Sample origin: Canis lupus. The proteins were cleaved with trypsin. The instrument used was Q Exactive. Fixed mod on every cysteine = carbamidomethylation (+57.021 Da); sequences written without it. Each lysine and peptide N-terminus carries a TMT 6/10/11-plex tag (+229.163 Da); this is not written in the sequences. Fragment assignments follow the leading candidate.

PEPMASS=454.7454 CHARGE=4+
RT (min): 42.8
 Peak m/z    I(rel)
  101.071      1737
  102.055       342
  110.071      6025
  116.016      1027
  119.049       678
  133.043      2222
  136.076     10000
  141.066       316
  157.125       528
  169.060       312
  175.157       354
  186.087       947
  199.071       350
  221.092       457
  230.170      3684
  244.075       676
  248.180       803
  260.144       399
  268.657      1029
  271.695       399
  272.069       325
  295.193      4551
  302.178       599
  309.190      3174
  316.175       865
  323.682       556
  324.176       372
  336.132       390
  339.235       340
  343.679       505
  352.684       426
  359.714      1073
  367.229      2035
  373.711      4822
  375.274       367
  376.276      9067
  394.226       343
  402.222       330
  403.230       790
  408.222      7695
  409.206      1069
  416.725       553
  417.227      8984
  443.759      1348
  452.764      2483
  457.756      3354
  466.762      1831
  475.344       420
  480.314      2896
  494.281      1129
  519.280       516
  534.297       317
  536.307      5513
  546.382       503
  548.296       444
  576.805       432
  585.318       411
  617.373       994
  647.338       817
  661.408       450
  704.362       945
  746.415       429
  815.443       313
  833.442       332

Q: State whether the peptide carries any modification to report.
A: Modifications to report: none.

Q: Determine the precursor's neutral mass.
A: With 1.00728 as the proton mass, (m/z − 1.00728) × 4 = 1814.952 Da.

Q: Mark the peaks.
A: 376.276 -> y1 +K, 536.307 -> y2 +C, 268.657 -> y2^2, 367.229 -> b1 +H, 480.314 -> b2 +L, 617.373 -> b3 +H, 309.190 -> b3^2, 746.415 -> b4 +E, 373.711 -> b4^2, 833.442 -> b5 +S, 417.227 -> b5^2, 466.762 -> b6^2 +V, 548.296 -> b7^2 +Y, 576.805 -> b8^2 +G, 519.280 -> y2-NH3, 260.144 -> y2-NH3^2, 647.338 -> y3-NH3, 324.176 -> y3-NH3^2, 704.362 -> y4-NH3, 352.684 -> y4-NH3^2, 815.443 -> b5-H2O, 408.222 -> b5-H2O^2, 457.756 -> b6-H2O^2, 339.235 -> a1, 186.087 -> internal GQ, 221.092 -> internal YG, 101.071 -> immonium Q, 102.055 -> immonium E, 110.071 -> immonium H, 133.043 -> immonium C(cam), 136.076 -> immonium Y, 230.170 -> cleaved tag

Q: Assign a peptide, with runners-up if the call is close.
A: HLHESVYGQCK (99%)

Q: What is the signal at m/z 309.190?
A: m/z 309.190 corresponds to b3^2, i.e. the first 3 residues (HLH), charge 2+.

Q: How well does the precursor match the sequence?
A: The m/z calculates to 454.7449, so the error is +1.2 ppm.